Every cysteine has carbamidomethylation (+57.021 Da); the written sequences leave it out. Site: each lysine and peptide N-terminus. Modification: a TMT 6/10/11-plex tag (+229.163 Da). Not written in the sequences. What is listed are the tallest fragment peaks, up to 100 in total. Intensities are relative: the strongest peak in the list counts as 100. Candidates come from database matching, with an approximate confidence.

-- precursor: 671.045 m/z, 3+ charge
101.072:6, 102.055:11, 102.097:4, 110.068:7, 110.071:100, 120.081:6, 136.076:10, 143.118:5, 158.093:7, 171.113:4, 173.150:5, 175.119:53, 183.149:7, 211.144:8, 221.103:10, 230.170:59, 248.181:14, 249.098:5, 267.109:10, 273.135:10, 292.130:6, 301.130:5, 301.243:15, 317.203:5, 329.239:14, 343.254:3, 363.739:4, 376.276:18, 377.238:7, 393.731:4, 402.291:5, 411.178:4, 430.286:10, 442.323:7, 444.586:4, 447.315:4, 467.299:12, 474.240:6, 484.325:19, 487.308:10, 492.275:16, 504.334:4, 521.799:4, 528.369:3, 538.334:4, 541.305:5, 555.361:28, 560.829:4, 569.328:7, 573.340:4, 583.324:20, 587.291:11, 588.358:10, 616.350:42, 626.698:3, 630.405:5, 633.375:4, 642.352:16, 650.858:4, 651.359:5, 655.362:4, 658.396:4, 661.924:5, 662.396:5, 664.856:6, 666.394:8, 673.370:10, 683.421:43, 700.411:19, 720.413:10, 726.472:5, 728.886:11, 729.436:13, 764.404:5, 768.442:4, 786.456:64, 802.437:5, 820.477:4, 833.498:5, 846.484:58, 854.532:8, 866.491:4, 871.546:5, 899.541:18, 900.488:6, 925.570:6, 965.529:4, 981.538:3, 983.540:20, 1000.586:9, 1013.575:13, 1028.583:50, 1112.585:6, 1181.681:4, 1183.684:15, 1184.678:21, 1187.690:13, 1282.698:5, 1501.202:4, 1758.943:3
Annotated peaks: 110.07 (Imm-H); 786.46 (b6+); 230.17 (whole tag); 846.48 (y7+); 175.12 (y1+); 1028.58 (b8+); 683.42 (y6+); 616.35 (b4+); 555.36 (y5+); 583.32 (b9++); 983.54 (y8+); 484.33 (y4+); 899.54 (b7+); 492.28 (y8++); 729.44 (b5+); 467.30 (y4-NH3+); 728.89 (b11++); 102.06 (Imm-E); 136.08 (Imm-Y); 267.11 (internal EH); 273.14 (internal HY-CO); 430.29 (b2+); 588.36 (a4+); 487.31 (b3+); 1000.59 (a8+); 211.14 (internal PL); 666.39 (y6-NH3+); 183.15 (internal PL-CO); 158.09 (y1-NH3+); 1112.59 (y9+); 292.13 (internal YQ); 664.86 (b10++); 101.07 (Imm-Q); 402.29 (a2+); 249.10 (internal EH-H2O); 871.55 (a7+); 301.13 (internal HY); 317.20 (b1+); 764.40 (b12++); 1282.70 (y11+); 143.12 (internal LG-CO); 171.11 (internal LG); 768.44 (b6-H2O+); 538.33 (y5-NH3+)
Proposed sequence: SLGELGLEHYQAPLVR
Est. probability: 0.99
Alternative assignments: none in contention
Formula: C88[13C]4H148N23[15N]O26 | Share of listed intensity explained: 68% | Backbone bonds with an ion: 13 of 15 | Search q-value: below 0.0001 | Protein match: Opioid growth factor receptor (Ogfr, Q9QXY4) | Residues: 209-224 | Protein's organism: Rattus norvegicus | Observed mass: 2010.113 Da | Order taken from the database: P13-V15

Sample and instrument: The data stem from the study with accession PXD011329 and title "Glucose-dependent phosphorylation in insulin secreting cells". Species sampled: Rattus norvegicus. Conditions of this sample: strain: INS-1E; material: cell lysate; medium: Krebs-Ringer bicarbonate HEPES buffer; multiplexed conditions: high glucose 16.7 mM and low glucose 2.5 mM at 5, 30 and 60 min. The proteins underwent trypsin digestion. Acquired on LTQ Orbitrap Elite.